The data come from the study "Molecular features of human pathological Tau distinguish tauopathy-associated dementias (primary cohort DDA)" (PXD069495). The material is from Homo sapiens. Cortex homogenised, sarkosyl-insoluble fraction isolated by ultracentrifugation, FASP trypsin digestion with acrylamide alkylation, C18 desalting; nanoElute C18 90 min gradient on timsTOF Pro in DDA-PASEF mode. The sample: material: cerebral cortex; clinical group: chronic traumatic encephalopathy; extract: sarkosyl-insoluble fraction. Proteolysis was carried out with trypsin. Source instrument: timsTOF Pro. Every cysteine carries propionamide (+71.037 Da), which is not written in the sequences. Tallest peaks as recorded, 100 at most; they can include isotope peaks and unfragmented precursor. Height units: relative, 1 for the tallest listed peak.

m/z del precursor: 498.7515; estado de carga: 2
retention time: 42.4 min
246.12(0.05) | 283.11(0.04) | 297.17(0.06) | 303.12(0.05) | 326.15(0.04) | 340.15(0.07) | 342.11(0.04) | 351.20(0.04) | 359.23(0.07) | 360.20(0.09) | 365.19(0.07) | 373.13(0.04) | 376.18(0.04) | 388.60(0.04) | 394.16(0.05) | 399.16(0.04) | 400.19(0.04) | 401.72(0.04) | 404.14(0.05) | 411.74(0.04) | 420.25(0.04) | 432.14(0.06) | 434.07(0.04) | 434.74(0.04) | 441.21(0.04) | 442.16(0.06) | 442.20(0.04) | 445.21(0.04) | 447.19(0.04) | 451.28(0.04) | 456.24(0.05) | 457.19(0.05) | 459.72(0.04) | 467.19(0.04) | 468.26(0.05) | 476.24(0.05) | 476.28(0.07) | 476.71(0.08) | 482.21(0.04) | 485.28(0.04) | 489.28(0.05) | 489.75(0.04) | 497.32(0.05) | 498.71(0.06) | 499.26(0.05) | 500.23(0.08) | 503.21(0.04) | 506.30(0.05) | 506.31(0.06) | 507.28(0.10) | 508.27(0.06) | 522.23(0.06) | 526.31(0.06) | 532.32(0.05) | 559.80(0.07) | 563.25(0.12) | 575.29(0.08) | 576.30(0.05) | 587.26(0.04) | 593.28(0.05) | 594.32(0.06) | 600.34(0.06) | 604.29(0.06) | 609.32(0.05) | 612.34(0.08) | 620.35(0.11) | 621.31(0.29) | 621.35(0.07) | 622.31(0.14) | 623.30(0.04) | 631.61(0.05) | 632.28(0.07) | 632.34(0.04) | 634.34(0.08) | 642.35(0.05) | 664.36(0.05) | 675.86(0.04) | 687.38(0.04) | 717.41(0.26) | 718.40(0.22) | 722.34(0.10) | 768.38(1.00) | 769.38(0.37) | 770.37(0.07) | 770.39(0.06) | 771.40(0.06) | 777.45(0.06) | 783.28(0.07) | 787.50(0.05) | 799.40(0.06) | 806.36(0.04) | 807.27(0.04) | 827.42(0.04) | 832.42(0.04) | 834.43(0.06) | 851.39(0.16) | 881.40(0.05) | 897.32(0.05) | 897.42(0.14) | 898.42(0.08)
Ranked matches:
  VEFNFGQR (confidence 98%)
Modified residues: none | Molecular formula: C45H65N13O13 | Explained intensity: 32% | Backbone bonds with an ion: 5 of 7 | Protein match: Heterogeneous nuclear ribonucleoprotein U-like protein 1 (HNRNPUL1, Q9BUJ2) | Protein positions: 379-386 | Taxon: Homo sapiens | Neutral mass: 995.488 Da | Order taken from the database: G6-R8
Assigned peaks:
| m/z | ion |
|---|---|
| 360.20 | y_3 |
| 376.18 | b_3 |
| 489.75 | parent-H2O^2 |
| 507.28 | y_4 |
| 604.29 | y_5-NH3 |
| 621.31 | y_5 |
| 622.31 | y_5 13C |
| 768.38 | y_6 |
| 769.38 | y_6 13C |
| 770.39 | y_6 13C2 |
| 771.40 | y_6 13C3 |
| 897.42 | y_7 |
| 898.42 | y_7 13C |